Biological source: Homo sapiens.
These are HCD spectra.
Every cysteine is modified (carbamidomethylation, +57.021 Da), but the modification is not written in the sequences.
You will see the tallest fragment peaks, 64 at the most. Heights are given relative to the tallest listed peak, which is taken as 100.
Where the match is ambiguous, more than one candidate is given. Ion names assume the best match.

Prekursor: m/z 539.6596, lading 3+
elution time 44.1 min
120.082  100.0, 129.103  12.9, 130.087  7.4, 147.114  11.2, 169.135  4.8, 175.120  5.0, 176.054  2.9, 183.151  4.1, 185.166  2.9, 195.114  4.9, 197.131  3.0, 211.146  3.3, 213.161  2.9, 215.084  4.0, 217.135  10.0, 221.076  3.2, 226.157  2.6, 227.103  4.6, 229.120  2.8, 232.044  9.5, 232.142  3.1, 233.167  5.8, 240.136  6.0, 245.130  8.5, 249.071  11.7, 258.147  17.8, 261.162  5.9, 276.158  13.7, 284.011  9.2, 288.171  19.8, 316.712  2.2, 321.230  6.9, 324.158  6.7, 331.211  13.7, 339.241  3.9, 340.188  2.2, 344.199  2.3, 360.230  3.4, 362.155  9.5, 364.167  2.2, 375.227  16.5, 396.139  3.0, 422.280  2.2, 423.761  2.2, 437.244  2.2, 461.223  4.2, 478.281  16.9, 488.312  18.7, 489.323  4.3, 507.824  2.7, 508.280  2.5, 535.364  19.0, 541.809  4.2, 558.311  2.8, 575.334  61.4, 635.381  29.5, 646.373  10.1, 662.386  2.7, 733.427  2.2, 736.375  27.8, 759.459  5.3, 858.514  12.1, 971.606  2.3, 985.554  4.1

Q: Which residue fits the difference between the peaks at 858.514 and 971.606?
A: With a residue mass of 113.084, leucine or isoleucine (L/I) matches the gap of 113.092.

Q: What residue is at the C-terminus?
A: That is arginine (R).

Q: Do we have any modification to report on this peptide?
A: Modifications to report: none.

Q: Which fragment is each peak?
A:
y1 175.120
y2 232.142
y3 331.211
y4 478.281
y5 575.334
y5^2 288.171
y6 646.373
y7 759.459
y9 985.554
y10^2 541.809
b2 226.157
b3 339.241
b5 535.364
b6^2 316.712
b8 858.514
b9 971.606
y5-NH3 558.311
b3-H2O 321.230
int. PV-CO 169.135
int. PL-CO 183.151
int. PP 195.114
int. PV 197.131
int. PL 211.146
int. PF-CO 217.135
int. PE 227.103
int. PF 245.130
int. PPE 324.158
int. PEL 340.188
int. PFV 344.199
int. PPEL 437.244
int. PPELA 508.280
immonium F 120.082

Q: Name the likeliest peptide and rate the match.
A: KPLPVPPELAPFVGR
Confidence in the match: very strong, 99%